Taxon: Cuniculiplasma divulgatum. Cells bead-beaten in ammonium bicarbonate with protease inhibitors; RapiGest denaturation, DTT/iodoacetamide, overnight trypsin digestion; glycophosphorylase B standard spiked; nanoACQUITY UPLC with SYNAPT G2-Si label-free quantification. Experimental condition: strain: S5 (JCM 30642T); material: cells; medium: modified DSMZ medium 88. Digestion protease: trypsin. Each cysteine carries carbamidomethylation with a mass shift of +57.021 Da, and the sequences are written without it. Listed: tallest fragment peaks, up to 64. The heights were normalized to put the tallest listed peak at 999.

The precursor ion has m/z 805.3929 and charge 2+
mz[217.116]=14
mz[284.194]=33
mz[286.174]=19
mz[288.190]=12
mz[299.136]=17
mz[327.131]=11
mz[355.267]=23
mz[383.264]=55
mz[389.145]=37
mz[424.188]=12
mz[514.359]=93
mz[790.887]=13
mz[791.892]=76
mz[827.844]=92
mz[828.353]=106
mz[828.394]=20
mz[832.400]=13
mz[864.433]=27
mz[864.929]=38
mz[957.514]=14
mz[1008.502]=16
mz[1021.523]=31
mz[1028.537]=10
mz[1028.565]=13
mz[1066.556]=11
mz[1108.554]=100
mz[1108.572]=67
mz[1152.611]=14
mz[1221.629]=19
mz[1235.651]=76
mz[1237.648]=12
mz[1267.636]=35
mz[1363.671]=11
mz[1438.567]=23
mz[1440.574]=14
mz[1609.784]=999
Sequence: MEQISSILNDSSTGK
Confidence: 60%
Assigned peaks: 1021.523 y10, 1108.554 y11, 1221.629 y12, 389.145 b3, 1609.784 precursor